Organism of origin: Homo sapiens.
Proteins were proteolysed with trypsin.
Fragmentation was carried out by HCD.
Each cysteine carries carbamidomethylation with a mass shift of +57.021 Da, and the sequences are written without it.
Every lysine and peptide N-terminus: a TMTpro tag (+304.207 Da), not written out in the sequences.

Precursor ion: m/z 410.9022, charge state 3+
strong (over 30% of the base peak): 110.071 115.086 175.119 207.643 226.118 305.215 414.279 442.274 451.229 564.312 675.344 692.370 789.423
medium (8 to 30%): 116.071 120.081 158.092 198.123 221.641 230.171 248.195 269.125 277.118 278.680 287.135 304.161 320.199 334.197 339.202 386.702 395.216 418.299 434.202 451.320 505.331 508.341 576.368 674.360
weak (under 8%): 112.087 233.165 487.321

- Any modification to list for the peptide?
  No modification to report.

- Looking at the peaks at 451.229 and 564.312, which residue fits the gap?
  The gap equals 113.083 and corresponds to leucine or isoleucine (L/I), which has a residue mass of 113.084.

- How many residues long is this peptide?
  7 amino acid residues.

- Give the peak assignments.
  175.119 y1 +R, 304.161 y2 +E, 451.229 y3 +F, 226.118 y3(2+), 564.312 y4 +L, 692.370 y5 +Q, 789.423 y6 +P, 395.216 y6(2+), 442.274 b1 +H, 221.641 b1(2+), 334.197 b3(2+) +PQ, 158.092 y1-NH3, 287.135 y2-NH3, 434.202 y3-NH3, 674.360 y5-H2O, 675.344 y5-NH3, 386.702 y6-NH3(2+), 414.279 a1, 277.118 internal-FE, 339.202 internal-PQL, 110.071 H immonium, 112.087 R-NH3 immonium, 120.081 F immonium, 305.215 whole tag

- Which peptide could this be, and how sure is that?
  HPQLFER
Probability correct: 99%

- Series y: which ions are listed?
  y1, y2, y3, y4, y5 and y6.

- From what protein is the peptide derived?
  Chromodomain-helicase-DNA-binding protein 9 (CHD9, Q3L8U1), residues 1941 to 1947.

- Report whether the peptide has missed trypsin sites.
  Count: 0.

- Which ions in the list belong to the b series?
  b1 and b3.